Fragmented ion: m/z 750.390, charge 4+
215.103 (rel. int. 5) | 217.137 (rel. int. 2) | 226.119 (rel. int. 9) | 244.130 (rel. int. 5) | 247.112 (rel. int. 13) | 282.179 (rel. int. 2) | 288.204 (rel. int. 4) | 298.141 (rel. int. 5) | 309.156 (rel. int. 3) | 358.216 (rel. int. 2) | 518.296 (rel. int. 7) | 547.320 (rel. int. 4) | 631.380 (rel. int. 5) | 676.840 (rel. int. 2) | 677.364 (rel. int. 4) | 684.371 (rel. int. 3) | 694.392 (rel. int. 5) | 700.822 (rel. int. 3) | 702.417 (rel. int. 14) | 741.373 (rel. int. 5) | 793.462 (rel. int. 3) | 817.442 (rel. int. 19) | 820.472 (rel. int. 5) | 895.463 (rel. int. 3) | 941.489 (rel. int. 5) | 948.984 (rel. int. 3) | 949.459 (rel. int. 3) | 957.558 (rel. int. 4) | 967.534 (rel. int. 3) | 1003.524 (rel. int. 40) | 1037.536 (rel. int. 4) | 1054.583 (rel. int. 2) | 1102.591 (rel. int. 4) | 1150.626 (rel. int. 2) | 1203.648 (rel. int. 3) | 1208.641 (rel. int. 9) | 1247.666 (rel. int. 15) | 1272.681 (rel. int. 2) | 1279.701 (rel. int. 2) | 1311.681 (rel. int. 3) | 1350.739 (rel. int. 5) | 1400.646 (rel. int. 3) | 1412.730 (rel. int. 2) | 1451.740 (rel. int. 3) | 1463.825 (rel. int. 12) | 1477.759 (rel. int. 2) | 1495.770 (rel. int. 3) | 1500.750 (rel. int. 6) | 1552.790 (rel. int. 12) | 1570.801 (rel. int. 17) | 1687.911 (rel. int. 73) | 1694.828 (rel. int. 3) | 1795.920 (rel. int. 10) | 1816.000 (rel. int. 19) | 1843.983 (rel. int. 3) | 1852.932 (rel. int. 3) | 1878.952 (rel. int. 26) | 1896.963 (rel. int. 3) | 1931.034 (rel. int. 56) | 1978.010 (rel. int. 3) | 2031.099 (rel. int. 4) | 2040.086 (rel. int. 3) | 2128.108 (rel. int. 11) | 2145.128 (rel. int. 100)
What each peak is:
- y2+ +LR, 288.204
- y4+ +TE, 518.296
- y5+ +L, 631.380
- y6+ +A, 702.417
- y7+ +D, 817.442
- y8+ +W, 1003.524
- y9+ +V, 1102.591
- y10+ +T, 1203.648
- b9+, 820.472
- b11+ +PH, 1054.583
- b14+ +AGE, 1311.681
- b15+ +T, 1412.730
- b17+ +TG, 1570.801
- b19+ +PQ, 1795.920
- b20+ +T, 1896.963
- b20++, 948.984
- b16-H2O+, 1495.770
- b17-H2O+, 1552.790
- b20-H2O+, 1878.952
- b21-H2O+, 1978.010
ID: AIAAGLHSVPHAGETTGPQTVWDALTELR [0.90]
Modifications: none | Formula: C132H208N38O42 | Calculated mass: 2997.5308 Da | Share of listed intensity explained: 30% | Backbone bonds with an ion: 13 of 28 | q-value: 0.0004 | Source protein: Aminodeoxyfutalosine deaminase (add2, A0ABY3YY86) | Species: Streptomyces rimosus | Order not shown by the fragments: A1-V9, P10-H11, A12-E14, T16-G17, P18-Q19, T26-E27, L28-R29

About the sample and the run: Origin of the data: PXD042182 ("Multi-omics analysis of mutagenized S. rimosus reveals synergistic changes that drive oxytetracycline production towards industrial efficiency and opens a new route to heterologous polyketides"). Derived from Streptomyces rimosus subsp. rimosus. Experimental condition: material: cells. Proteolysis: trypsin. What were the spectra measured on? Q Exactive HF. Fragment peaks have been charge-reduced to 1+ wherever their charge could be determined.